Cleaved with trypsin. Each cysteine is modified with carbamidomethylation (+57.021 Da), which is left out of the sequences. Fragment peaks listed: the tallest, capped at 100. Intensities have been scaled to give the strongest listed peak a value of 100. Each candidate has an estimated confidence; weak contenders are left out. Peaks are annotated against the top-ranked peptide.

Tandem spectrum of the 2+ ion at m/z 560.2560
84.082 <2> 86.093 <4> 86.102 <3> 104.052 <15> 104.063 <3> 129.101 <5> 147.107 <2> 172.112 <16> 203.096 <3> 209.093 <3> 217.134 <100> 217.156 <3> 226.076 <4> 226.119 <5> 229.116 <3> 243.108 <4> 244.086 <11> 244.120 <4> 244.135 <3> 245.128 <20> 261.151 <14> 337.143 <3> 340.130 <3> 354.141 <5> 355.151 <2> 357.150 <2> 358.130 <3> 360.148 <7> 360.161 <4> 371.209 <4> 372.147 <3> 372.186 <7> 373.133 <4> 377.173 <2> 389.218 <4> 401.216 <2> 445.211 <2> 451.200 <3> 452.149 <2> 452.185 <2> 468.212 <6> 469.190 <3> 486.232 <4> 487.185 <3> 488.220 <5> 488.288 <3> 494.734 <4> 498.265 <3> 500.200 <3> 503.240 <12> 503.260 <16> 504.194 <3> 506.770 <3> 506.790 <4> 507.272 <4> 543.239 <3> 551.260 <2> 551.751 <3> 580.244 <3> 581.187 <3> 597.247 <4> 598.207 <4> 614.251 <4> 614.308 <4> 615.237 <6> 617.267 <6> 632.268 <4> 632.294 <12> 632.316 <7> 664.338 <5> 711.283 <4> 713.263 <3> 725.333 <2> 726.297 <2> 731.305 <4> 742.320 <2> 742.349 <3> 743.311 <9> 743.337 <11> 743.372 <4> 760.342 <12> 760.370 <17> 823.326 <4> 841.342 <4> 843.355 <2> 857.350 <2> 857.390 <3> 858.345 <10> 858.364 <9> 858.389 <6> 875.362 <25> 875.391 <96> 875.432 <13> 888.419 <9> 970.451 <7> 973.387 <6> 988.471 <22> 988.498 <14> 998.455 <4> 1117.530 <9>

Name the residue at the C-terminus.
Lysine, symbol K.

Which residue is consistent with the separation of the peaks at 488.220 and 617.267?
The distance between the peaks is 129.047, which fits the residue mass of glutamate (E), 129.043.

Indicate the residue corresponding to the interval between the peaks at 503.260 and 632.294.
The gap equals 129.034 and corresponds to glutamate (E), which has a residue mass of 129.043.

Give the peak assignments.
217.13 a2, 875.39 y7, 988.47 y8, 245.13 b2, 760.37 y6, 503.26 y4, 104.05 Imm-M, 261.15 y2, 632.29 y5, 743.34 y6-17, 858.36 y7-17, 372.19 y3-17, 970.45 y8-18, 617.27 b5, 973.39 b8, 488.22 b4, 129.10 y1-18, 243.11 internal-NQ, 389.22 y3, 486.23 y4-17, 731.31 b6, 841.34 b7-18, 360.16 b3, 494.73 y8^2+, 551.75 precursor-17^2+, 742.35 y6-18, 857.39 y7-18, 551.26 precursor-18^2+, 357.15 internal-NQN, 84.08 Imm-K-17

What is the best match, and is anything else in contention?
{"MLDQENQNK": 0.99}

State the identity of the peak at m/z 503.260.
At m/z 503.260: y4, corresponding to the last 4 residues (NQNK), charge 1+.

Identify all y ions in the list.
y2, y3, y4, y5, y6, y7 and y8.

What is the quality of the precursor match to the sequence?
Calculated m/z 560.2586 implies an error of -4.6 ppm.

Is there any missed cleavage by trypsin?
Count: 0.